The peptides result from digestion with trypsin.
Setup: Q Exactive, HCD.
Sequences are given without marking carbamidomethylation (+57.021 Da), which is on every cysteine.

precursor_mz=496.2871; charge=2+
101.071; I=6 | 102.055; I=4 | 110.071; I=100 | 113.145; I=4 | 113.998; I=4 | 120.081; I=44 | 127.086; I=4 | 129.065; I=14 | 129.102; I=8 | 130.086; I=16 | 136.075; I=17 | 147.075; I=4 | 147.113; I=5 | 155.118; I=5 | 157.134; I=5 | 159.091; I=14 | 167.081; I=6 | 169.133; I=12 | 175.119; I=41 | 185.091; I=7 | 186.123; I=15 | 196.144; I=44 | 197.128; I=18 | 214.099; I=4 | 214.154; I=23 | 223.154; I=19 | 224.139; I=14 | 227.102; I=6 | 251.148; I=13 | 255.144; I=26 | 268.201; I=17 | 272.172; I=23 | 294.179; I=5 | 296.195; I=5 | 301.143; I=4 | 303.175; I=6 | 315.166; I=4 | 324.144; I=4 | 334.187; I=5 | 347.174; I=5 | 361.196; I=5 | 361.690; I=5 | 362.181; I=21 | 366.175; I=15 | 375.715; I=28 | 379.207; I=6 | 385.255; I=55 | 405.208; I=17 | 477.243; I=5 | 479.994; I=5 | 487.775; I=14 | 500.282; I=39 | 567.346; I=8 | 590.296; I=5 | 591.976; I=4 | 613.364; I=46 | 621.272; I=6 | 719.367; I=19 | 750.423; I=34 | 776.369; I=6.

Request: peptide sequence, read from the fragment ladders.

Precursor at m/z 496.2871 and 2+, hence neutral mass 990.560 Da.

y-ion series, C-terminus onward, starting at 19.018 (water plus a proton):
y1 175.119: +156.101 = R
y2 272.172: +97.053 = P
y3 385.255: +113.083 = L/I
y4 500.282: +115.027 = D
y5 613.364: +113.082 = L/I
y6 750.423: +137.059 = H
Step from the final y ion to the whole peptide (MH+): 241.14 = a gap (could be L/I + Q, in either order)

These steps get as far as [241.14]HLDLPR, leaving the gaps open. Read L as L or I.

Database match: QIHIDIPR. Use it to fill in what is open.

241.14: QI, 241.143 by calculation
Peptide mass: 990.561 Da (calculated).

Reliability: 99%
Fragment ions: a1 = 101.071, Imm-H = 110.071, y1 = 175.119, a2 = 214.154, int(IH-CO) = 223.154, b2-H2O = 224.139, int(IH) = 251.148, y2-NH3 = 255.144, y2 = 272.172, b3-H2O = 361.196, b3-NH3 = 362.181, int(HID) = 366.175, y6 2+ = 375.715, b3 = 379.207, y3 = 385.255, precursor-NH3 2+ = 487.775, y4 = 500.282, b5-NH3 = 590.296, y5 = 613.364, y6 = 750.423